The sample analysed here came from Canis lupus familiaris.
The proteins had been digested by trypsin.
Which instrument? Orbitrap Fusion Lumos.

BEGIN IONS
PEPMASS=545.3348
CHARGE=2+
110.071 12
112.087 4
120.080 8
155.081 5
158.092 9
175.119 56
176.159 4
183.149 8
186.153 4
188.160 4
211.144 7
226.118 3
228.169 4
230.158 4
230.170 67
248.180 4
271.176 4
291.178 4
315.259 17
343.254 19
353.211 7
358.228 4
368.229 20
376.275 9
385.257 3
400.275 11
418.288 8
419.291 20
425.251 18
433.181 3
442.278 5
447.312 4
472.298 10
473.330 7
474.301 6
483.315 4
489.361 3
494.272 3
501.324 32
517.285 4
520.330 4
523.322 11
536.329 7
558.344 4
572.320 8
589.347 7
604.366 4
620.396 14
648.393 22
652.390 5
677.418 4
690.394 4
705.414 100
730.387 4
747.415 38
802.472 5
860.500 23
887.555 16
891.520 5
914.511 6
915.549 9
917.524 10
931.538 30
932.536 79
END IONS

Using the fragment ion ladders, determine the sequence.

The 2+ precursor ion, m/z 545.3348, has neutral mass 1088.655 Da.

y ladder, read from the C-terminal end, beginning with water plus a proton (19.018):
y1 175.119: +156.101 = R
y3 385.257: +210.138 = possibly L/I + P
y4 442.278: +57.021 = G
y5 589.347: +147.069 = F
y6 690.394: +101.047 = T
y7 747.415: +57.021 = G
Gap between the last y ion and the whole peptide (MH+): 342.25 = L/I with the terminal +229.16

With a proton (1.007) as the starting point, the b ladder from the N-terminus reads:
b1 343.254: +342.247 = L/I with the terminal +229.16
b2 400.275: +57.021 = G
b3 501.324: +101.049 = T
b4 648.393: +147.069 = F
b5 705.414: +57.021 = G
b6 802.472: +97.058 = P
b7 915.549: +113.077 = L/I
Taking water and the last b ion from MH+ leaves 156.10 = R

Spectrum assigned to (+229.16)-LGTFGPLR (calc. 1088.655 Da). The steps do not tell L from I, so the letters chosen there are not shown by the ladders.

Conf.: 99%
Annotation:
112.087 → imm. R-NH3
120.080 → imm. F
155.081 → internal-GP
158.092 → y1-NH3
175.119 → y1
183.149 → internal-PL-CO
211.144 → internal-PL
230.170 → tag ion
271.176 → y2-NH3
315.259 → a1
343.254 → b1
368.229 → y3-NH3
385.257 → y3
400.275 → b2
425.251 → y4-NH3
442.278 → y4
473.330 → a3
483.315 → b3-H2O
501.324 → b3
536.329 → precursor-H2O++
572.320 → y5-NH3
589.347 → y5
620.396 → a4
648.393 → b4
677.418 → a5
690.394 → y6
705.414 → b5
730.387 → y7-NH3
747.415 → y7
802.472 → b6
887.555 → a7
915.549 → b7